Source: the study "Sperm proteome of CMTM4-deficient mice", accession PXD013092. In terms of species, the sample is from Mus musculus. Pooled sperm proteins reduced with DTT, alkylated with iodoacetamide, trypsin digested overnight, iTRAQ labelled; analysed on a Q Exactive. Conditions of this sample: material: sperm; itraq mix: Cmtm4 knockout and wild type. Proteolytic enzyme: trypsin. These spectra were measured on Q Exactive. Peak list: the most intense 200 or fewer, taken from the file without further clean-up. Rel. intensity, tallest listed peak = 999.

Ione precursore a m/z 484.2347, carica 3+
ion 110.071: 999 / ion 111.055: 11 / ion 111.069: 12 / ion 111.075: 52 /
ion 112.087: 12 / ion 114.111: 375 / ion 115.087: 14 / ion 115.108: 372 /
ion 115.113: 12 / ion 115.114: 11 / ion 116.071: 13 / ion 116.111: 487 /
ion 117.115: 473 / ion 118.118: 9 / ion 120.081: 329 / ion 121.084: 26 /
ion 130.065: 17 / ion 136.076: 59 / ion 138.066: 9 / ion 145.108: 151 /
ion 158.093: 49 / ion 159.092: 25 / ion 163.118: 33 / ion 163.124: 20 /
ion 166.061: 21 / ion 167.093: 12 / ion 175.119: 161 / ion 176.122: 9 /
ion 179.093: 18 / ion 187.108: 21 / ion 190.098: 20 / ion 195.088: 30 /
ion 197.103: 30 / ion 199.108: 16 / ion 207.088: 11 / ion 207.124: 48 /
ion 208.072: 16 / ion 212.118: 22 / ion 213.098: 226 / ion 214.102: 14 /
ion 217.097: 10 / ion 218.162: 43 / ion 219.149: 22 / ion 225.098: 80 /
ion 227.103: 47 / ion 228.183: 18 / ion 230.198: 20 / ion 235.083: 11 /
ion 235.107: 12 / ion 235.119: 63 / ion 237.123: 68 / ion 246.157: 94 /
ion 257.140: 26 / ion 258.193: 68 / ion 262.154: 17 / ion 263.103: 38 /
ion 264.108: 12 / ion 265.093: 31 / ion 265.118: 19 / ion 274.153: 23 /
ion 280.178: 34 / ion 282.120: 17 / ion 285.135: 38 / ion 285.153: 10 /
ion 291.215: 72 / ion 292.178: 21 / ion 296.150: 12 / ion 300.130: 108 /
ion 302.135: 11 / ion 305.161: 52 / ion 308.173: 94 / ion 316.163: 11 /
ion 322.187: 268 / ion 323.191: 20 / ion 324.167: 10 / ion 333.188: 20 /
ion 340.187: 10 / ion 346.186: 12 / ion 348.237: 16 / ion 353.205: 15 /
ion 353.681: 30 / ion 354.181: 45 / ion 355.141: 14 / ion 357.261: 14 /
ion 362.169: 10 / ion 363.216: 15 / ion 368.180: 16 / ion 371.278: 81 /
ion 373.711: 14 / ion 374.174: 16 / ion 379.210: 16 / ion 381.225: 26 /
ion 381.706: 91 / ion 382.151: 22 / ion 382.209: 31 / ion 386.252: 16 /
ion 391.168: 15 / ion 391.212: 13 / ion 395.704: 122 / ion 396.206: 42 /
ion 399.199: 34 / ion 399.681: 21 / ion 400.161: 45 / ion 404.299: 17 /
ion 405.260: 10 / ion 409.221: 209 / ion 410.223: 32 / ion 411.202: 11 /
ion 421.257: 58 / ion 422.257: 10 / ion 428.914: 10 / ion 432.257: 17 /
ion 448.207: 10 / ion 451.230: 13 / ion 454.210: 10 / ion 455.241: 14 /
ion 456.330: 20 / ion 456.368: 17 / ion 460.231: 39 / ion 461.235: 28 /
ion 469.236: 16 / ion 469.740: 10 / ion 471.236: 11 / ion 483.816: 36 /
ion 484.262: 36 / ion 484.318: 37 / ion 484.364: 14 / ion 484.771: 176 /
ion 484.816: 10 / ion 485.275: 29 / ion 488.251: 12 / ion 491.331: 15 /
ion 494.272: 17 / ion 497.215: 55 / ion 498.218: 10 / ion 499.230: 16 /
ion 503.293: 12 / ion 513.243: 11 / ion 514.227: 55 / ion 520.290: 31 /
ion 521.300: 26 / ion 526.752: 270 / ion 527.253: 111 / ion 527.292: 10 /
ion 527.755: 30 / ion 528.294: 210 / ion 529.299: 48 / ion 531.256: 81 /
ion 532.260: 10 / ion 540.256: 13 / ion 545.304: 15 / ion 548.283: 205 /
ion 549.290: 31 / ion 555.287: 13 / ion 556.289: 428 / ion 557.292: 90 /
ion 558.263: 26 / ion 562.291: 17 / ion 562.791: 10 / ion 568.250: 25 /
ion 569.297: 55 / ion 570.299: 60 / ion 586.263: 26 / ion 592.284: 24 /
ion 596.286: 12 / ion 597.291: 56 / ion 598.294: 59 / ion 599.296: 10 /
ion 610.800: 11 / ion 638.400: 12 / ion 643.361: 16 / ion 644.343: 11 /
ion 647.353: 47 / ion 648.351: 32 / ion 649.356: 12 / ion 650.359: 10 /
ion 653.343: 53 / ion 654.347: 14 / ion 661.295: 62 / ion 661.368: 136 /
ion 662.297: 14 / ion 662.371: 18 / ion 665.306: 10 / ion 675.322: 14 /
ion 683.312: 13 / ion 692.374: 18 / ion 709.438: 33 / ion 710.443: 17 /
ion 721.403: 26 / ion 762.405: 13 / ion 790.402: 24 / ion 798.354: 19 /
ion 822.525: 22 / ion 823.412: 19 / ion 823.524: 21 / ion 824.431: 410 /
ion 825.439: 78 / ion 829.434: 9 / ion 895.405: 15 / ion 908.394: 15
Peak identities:
213.098,y2 +HG
300.130,y3 +S
399.199,y4 +V
514.227,y5 +D
661.295,y6 +F
798.354,y7 +H
399.681,y7²⁺
895.405,y8 +P
448.207,y8²⁺
246.157,b1 +(itraq4)-T
409.221,b2 +Y
556.289,b3 +F
653.343,b4 +P
790.402,b5 +H
395.704,b5²⁺
469.236,b6²⁺ +F
526.752,b7²⁺ +D
195.088,y2-H2O
282.120,y3-H2O
391.212,b2-H2O
460.231,b6-H2O²⁺
610.800,b9-H2O²⁺
218.162,a1
381.225,a2
528.294,a3
762.405,a5
187.108,internal VS
197.103,internal SH-CO
207.088,internal SH-H2O
207.124,internal PH-CO
225.098,internal SH
235.107,internal FD-CO
235.119,internal PH
257.140,internal HF-CO
263.103,internal FD
285.135,internal HF
302.135,internal DVS
324.167,internal VSH
362.169,internal FDV
400.161,internal HFD
497.215,internal PHFD
499.230,internal HFDV
596.286,internal PHFDV
683.312,internal PHFDVS
110.071,imm. H
120.081,imm. F
136.076,imm. Y
145.108,tag ion
114.111,reporter
115.108,reporter
115.113,reporter
115.114,reporter
116.111,reporter
117.115,reporter
111.075,imm. H iso1
118.118,reporter iso1
121.084,imm. F iso1
214.102,y2 iso1
264.108,internal FD iso1
396.206,b5²⁺ iso1
410.223,b2 iso1
469.740,b6²⁺ iso1
498.218,internal PHFD iso1
527.253,b7²⁺ iso1
527.755,b7²⁺ iso2
529.299,a3 iso1
557.292,b3 iso1
654.347,b4 iso1
662.297,y6 iso1
Proposed peptide: (itraq4)-TYFPHFDVSHG [confident]
Formula: C66[13C]3H91N16[15N]O18; Monoisotopic mass: 1449.6799 Da; Bond coverage: 9 of 10; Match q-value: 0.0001; Termini: one end was not made by the enzyme; Order not shown by the fragments: H10-G11